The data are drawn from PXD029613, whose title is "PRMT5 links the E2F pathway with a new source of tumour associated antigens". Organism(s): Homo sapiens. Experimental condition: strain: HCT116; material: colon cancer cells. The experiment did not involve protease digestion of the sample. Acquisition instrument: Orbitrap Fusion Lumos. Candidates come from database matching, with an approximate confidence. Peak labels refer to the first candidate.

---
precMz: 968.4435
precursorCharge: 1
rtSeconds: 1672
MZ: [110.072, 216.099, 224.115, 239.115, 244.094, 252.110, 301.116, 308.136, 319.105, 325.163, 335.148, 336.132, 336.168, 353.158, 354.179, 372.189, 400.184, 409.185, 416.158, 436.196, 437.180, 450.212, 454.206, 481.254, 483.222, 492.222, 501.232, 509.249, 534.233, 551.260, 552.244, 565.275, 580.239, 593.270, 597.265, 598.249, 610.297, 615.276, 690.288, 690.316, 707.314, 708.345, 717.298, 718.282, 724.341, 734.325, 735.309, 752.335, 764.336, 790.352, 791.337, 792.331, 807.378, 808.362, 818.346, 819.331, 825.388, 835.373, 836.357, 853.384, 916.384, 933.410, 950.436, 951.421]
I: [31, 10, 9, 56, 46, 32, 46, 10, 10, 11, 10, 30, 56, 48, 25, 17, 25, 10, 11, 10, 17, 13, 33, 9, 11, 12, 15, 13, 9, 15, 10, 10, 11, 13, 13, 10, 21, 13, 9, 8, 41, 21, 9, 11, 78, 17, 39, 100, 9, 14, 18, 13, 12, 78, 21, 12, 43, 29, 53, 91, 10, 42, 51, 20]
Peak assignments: 354.179 = y3, 244.094 = b2, 301.116 = b3, 400.184 = b4, 501.232 = b5, 615.276 = b6, 752.335 = b7, 853.384 = b8, 336.168 = y3-H2O, 450.212 = y4-H2O, 551.260 = y5-H2O, 552.244 = y5-NH3, 483.222 = b5-H2O, 597.265 = b6-H2O, 598.249 = b6-NH3, 734.325 = b7-H2O, 735.309 = b7-NH3, 835.373 = b8-H2O, 836.357 = b8-NH3, 216.099 = a2, 372.189 = a4, 724.341 = a7, 825.388 = a8, 950.436 = parent-H2O, 951.421 = parent-NH3, 224.115 = internal-NH-CO, 239.115 = internal-HT, 252.110 = internal-NH, 335.148 = internal-TNH-H2O, 353.158 = internal-TNH, 454.206 = internal-TNHT, 110.072 = H immonium
Likeliest peptide: NEGVTNHTP (very high)
Explained intensity: 67%
Bonds covered: 7 of 8
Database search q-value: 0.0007
Protein: Nuclear protein MDM1 (MDM1, Q8TC05)
Residues: 137-145
Species: Homo sapiens
Precursor neutral mass: 967.436 Da
Stretches of unproven order: N1-E2